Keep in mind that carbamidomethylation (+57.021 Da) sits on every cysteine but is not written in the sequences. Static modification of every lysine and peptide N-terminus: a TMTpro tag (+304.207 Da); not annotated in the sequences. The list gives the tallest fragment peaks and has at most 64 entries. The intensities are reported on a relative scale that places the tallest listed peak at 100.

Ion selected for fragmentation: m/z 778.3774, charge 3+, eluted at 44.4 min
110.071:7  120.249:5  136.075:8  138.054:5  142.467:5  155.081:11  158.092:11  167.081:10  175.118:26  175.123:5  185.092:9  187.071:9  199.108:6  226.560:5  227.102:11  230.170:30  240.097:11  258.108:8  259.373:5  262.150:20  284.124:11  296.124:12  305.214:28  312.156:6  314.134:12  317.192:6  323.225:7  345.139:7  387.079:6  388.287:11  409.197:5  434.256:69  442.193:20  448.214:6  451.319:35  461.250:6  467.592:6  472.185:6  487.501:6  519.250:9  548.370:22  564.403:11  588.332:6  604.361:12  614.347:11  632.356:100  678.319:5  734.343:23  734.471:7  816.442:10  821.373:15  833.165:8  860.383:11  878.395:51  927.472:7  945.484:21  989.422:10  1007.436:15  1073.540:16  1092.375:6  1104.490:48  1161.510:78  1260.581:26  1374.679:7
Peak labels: int. GP 155.081; y1-NH3 158.092; int. PS-H2O 167.081; y1 175.118; int. PS 185.092; int. EG 187.071; int. PT 199.108; int. PE 227.102; int. EQ-H2O 240.097; int. EQ 258.108; y2 262.150; int. GPE 284.124; int. PSE-H2O 296.124; tag ion 305.214; int. PSE 314.134; int. SEQ 345.139; b1 434.256; int. PSEQ 442.193; y4 448.214; y5 519.250; a3 604.361; b3-H2O 614.347; b3 632.356; y8 734.343; b5 816.442; y9 821.373; y10-H2O 860.383; y10 878.395; b6-H2O 927.472; b6 945.484; y11-H2O 989.422; y11 1007.436; b7 1073.540; y12 1104.490; y13 1161.510; y14 1260.581
Assignment: EPTPSEQVGPEGSGSAAGESR
P(correct): 99%
Could also be: -
PTMs: only the fixed ones
Formula: C89[13C]7H154N26[15N]2O39
Explained intensity: 75%
Bonds covered: 15 of 20
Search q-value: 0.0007
Protein: UBX domain-containing protein 1 (Ubxn1, Q922Y1)
Residues: 63-83
Protein's organism: Mus musculus
Precursor neutral mass: 2332.110 Da

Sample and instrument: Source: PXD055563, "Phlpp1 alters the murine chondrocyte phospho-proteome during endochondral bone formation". Organism: Mus musculus. Experimental condition: material: chondrocytes; extract: total protein (unenriched); fraction: 03. Protease for the digest: trypsin. Recorded on Orbitrap Fusion Lumos.